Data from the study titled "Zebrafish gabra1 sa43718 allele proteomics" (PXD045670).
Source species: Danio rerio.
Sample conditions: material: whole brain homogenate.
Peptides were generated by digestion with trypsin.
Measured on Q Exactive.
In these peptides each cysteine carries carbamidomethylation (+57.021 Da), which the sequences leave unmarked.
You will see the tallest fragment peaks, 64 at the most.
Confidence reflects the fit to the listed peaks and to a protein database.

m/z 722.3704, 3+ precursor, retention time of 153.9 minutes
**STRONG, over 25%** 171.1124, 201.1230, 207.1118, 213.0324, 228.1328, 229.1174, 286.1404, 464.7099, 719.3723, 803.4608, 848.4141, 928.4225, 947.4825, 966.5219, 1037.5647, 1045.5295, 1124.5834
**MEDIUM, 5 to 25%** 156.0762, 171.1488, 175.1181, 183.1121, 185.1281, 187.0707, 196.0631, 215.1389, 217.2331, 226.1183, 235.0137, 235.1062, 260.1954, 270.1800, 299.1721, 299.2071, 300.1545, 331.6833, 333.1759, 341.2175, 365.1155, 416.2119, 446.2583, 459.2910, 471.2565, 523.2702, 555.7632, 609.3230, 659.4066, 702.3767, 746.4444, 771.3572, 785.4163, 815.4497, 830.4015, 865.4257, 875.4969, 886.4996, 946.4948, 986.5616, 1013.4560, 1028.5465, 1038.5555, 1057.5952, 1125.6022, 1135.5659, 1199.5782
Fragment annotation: 260.1954 is y_2 | 416.2119 is internal SSIQ | 459.2910 is y_4 | 464.7099 is b_8++ | 555.7632 is b_10-H2O++ | 659.4066 is y_6 | 746.4444 is y_7 | 803.4608 is y_8 | 928.4225 is b_8 | 966.5219 is y_9 | 1037.5647 is y_10 | 1124.5834 is y_11 | 1135.5659 is b_11-CH4SO | 1199.5782 is b_11
Proposed sequence: KHEALM(+15.99)SDLSAYGSSIQALK
Match confidence: high
Error: +2.7 ppm
Intensity explained: 29%
Bond coverage: 9 of 19
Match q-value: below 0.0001
Protein match: Spectrin alpha chain, non-erythrocytic 1 (sptan1, A0A8M9PQF2)
Protein positions: 931-950
Organism: Danio rerio
Precursor neutral mass: 2164.089 Da
Residues the ladder does not order: K1-D8, S15-I16, Q17-A18, L19-K20